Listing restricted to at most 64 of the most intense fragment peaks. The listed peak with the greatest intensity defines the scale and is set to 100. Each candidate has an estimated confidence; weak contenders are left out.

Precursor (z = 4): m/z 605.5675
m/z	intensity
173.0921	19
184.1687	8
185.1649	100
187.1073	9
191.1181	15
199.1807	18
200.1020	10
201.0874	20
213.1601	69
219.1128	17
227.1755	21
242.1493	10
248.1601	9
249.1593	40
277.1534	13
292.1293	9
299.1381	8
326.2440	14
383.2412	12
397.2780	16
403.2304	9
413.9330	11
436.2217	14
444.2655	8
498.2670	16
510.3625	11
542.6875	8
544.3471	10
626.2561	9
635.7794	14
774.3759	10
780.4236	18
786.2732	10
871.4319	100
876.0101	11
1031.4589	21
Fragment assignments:
ion	m/z
a2	185.16
internal AF-CO	191.12
internal LI-CO	199.18
internal AQ	200.10
b2	213.16
internal AF	219.11
internal LI	227.18
internal LQ	242.15
internal YL-CO	249.16
internal YL	277.15
internal QY	292.13
b3	326.24
y3	383.24
internal VLIA	397.28
y7++	436.22
y4	498.27
b5	510.36
internal PFEDH	626.26
y10-NH3++	635.78
y6	774.38
y7	871.43
y8	1031.46
Shortlist:
* LVLIAFAQYLQQC(cam)PFEDHVK	good
Mods: carbamidomethylation on C13; Formula: C113H171N27O30S; Calculated mass: 2418.2406 Da; Precursor mass error: +0.1 ppm; Organism: Homo sapiens; Measured neutral mass: 2418.241 Da; Peptide ends: one end was not made by the enzyme

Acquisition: Sample: Homo sapiens. Sample details: material: cerebrospinal fluid. Protease for the digest: trypsin. Mass spectrometer: Q Exactive. Fragment m/z values are singly charged equivalents where a charge could be assigned, and as recorded otherwise.